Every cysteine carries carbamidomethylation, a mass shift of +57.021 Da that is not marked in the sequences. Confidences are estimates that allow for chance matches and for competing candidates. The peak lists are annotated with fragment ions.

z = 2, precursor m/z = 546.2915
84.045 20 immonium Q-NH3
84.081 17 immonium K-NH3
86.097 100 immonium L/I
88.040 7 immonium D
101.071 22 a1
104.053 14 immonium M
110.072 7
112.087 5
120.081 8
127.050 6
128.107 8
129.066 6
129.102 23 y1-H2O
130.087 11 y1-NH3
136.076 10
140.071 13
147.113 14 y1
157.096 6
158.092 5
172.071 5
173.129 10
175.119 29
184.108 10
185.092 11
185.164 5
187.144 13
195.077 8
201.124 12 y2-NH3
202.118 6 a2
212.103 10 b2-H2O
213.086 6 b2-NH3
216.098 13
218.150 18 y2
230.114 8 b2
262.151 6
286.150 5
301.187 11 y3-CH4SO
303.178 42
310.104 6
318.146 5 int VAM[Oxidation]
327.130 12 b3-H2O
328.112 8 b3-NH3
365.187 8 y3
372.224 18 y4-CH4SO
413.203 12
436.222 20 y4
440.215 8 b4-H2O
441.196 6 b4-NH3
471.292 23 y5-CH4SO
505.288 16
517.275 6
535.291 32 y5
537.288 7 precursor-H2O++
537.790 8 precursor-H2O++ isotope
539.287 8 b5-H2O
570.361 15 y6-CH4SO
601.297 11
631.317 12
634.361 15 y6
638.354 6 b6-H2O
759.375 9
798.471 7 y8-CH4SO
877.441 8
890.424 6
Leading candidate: QTDLVVAM[Oxidation]AK
Est. probability: 0.99
Also possible: nothing close
Precursor error: -0.7 ppm; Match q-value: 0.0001

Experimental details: The proteins had been digested by trypsin. Instrument: Q Exactive (fragmentation by HCD).